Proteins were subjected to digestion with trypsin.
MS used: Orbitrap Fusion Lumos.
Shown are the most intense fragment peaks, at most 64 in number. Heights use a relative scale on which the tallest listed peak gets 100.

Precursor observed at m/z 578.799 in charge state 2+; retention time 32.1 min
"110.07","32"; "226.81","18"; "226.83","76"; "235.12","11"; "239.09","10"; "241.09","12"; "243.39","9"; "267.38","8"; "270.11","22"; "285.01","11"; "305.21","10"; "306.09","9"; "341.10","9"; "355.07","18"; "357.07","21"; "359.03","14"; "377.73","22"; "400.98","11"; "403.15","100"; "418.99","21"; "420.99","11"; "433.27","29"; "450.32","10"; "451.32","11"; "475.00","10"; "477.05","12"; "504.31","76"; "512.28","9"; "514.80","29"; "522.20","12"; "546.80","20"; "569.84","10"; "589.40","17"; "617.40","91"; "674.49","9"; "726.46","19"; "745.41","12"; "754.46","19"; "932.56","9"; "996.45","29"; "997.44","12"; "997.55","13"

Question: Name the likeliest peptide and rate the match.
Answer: [TMTpro]-QAIHPGDD
Reliability: 0.99
Other candidates: nothing close

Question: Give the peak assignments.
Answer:
H immonium	110.07
internal-HP	235.12
internal-PGD	270.11
cleaved tag	305.21
y3	306.09
b4^2+	377.73
y4	403.15
b1	433.27
b2	504.31
b7^2+	512.28
y5-18	522.20
a3	589.40
b3	617.40
a4	726.46
b4	754.46

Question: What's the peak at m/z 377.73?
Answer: Identity of m/z 377.73: b4^2+ - the first 4 residues (QAIH), charge 2+.

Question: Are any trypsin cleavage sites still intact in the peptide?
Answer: None.

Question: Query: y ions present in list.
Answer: y3 and y4.

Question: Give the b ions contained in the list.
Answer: b1, b2, b3, b4 and b7.